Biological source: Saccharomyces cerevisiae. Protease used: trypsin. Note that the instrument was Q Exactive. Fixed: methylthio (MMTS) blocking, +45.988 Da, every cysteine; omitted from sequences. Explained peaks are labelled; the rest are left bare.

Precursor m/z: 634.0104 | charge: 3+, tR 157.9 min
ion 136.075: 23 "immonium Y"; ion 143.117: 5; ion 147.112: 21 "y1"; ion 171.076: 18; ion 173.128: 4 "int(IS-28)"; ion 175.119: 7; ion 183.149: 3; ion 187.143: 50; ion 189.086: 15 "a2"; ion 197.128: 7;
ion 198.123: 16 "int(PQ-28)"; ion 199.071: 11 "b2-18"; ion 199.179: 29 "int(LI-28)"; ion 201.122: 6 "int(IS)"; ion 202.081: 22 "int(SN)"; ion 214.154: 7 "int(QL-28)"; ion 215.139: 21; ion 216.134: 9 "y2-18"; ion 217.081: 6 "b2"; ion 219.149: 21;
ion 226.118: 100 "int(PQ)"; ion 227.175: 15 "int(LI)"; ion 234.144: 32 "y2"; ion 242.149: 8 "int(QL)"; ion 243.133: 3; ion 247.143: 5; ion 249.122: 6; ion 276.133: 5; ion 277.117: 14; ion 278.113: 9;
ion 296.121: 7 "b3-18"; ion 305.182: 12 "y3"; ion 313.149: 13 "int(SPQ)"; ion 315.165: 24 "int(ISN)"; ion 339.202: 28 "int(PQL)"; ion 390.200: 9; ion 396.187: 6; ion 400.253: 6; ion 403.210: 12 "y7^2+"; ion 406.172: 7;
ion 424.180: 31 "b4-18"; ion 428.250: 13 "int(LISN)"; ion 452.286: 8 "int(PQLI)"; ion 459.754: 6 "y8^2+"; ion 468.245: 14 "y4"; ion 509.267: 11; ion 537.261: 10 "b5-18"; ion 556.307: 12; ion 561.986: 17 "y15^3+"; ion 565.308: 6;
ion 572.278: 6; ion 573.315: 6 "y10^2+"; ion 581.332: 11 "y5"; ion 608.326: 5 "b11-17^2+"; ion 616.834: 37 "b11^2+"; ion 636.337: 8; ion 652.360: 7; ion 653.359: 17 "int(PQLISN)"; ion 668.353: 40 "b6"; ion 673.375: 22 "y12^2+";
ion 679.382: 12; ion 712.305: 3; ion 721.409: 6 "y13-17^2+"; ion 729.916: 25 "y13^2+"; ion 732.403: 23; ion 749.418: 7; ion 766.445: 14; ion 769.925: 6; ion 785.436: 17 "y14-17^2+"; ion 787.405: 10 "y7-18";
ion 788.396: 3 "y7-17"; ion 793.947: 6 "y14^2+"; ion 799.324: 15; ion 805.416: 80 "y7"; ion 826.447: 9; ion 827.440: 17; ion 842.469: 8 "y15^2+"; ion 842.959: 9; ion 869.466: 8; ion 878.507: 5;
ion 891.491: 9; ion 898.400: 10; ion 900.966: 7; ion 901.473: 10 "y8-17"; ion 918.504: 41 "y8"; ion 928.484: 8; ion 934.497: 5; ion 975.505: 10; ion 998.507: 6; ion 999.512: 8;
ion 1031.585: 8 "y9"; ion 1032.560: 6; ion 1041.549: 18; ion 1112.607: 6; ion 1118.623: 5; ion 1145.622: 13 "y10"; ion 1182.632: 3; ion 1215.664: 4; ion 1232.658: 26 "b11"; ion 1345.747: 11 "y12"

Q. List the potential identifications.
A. ESPQLISNIIHSLYASK [very strong]